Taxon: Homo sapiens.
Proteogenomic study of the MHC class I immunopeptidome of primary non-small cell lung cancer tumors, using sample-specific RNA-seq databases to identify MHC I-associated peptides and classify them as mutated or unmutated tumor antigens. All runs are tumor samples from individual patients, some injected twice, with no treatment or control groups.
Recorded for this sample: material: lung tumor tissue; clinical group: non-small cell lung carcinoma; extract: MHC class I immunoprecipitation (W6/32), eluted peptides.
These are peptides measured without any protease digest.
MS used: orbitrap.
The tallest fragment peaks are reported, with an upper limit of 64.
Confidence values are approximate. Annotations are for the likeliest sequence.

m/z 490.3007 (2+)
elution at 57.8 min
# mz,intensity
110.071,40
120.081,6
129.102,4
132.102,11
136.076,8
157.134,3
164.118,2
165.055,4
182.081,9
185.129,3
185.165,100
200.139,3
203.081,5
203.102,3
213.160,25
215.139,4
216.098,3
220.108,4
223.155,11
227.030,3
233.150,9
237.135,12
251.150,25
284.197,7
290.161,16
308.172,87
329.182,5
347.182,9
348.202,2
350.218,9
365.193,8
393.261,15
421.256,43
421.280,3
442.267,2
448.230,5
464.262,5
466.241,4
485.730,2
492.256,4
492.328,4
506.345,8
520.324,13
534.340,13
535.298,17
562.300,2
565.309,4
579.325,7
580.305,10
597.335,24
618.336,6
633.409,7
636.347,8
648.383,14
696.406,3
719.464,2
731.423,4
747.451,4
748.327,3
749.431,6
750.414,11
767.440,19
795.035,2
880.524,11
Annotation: H immonium at 110.071 | y1 at 132.102 | LA-CO internal at 157.134 | LA internal at 185.129 | a2 at 185.165 | b2 at 213.160 | y2-H2O at 215.139 | NT internal at 216.098 | HL-CO internal at 223.155 | y2 at 233.150 | VH internal at 237.135 | HL internal at 251.150 | b3 at 284.197 | AVH internal at 308.172 | y3-H2O at 329.182 | VHL internal at 350.218 | HLN internal at 365.193 | LAVH internal at 421.256 | y4-H2O at 442.267 | VHLN internal at 464.262 | HLNT internal at 466.241 | a5 at 492.328 | b5 at 520.324 | y5-H2O at 579.325 | y5-NH3 at 580.305 | y5 at 597.335 | b6 at 633.409 | y6 at 696.406 | b7 at 747.451 | y7-H2O at 749.431 | y7-NH3 at 750.414 | y7 at 767.440 | y8 at 880.524
Possible peptides:
  VLAVHLNTL, 0.99
Chemical formula: C45H78N12O12; Monoisotopic mass: 978.5862 Da; Precursor mass error: +0.6 ppm; Matched intensity: 74%; Bonds covered: 8 of 8; From protein: Macrophage-capping protein (CAPG, P40121); Species: Homo sapiens; Precursor neutral mass: 978.587 Da